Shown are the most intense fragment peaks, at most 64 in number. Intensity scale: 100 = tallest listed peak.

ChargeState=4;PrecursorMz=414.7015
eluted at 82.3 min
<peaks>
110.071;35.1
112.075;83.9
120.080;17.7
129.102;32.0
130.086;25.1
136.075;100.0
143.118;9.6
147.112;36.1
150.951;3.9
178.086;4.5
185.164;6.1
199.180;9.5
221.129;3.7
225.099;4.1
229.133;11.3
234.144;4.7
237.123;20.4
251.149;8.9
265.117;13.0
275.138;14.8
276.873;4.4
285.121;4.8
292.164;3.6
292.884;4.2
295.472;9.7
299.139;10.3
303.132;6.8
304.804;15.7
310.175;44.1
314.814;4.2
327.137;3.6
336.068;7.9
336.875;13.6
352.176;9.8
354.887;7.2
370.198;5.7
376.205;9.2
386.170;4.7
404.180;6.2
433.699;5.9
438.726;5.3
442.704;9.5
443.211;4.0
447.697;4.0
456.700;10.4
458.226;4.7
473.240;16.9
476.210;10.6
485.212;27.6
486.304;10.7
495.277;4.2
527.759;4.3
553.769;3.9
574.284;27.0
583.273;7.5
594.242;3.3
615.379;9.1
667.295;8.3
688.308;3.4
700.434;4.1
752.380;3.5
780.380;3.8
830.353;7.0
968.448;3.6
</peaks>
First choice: (+42.01)-PYTFHSHGITYYK (99%)
Mods: acetylation on the N-terminus; Theoretical neutral mass: 1654.7780 Da; Mass error: -0.7 ppm; Share of listed intensity explained: 70%; Protein match: Ceruloplasmin (CP, P00450); Observed mass: 1654.777 Da; Residues whose order the peaks leave open: P1-Y2, F4-H5, S6-H7
Ion assignments: 110.071 is immonium H; 112.075 is a1; 120.080 is immonium F; 129.102 is y1-H2O; 130.086 is y1-NH3; 136.075 is immonium Y; 147.112 is y1; 225.099 is HS internal; 237.123 is y3++; 265.117 is YT internal; 275.138 is a2; 285.121 is b2-H2O; 292.164 is y2-H2O; 303.132 is b2; 304.804 is b7+++; 310.175 is y2; 386.170 is b3-H2O; 404.180 is b3; 447.697 is b7-H2O++; 456.700 is b7++; 473.240 is y3; 476.210 is b8-H2O++; 485.212 is b8++; 574.284 is y4; 583.273 is b10-H2O++; 688.308 is b5

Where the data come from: Sample organism: Homo sapiens. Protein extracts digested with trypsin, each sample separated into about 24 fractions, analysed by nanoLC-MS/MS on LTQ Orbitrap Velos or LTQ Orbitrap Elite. Protease used: trypsin. Fragmentation type: HCD.